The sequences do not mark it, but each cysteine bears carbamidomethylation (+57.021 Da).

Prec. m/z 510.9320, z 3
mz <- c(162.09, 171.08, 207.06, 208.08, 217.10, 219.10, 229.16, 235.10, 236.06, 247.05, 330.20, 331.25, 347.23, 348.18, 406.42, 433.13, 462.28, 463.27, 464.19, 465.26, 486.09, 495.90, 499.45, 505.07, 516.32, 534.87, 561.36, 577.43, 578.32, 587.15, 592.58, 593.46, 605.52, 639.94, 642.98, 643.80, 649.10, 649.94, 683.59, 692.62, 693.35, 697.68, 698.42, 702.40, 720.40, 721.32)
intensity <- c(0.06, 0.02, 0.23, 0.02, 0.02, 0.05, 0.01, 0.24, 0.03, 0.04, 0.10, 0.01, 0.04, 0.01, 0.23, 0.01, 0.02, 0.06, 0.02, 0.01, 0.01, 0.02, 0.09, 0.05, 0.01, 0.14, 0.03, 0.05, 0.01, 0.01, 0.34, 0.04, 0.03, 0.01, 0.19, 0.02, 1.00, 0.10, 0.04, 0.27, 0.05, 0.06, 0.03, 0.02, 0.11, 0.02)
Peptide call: FSLDAADLHVDLSK 99%
Modified residues: none; Monoisotopic mass: 1529.7726 Da; Bond coverage: 9 of 13
Peak identities:
* 207.06 = a2
* 235.10 = b2
* 330.20 = b3-H2O or y3-NH3
* 347.23 = y3
* 406.42 = y7^2+
* 463.27 = b4
* 464.19 = b4 13C
* 499.45 = y9^2+
* 534.87 = y10^2+
* 561.36 = y5
* 592.58 = y11^2+
* 649.10 = y12^2+
* 692.62 = y13^2+
* 698.42 = y6
* 720.40 = b7
* 721.32 = b7 13C

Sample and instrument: Source organism: Cutibacterium granulosum DSM 20700. enzyme=trypsin. The mass spectrometer used was Orbitrap Fusion Lumos, with CID as the fragmentation method. Fragment masses are of low resolution, good to about 0.5 m/z.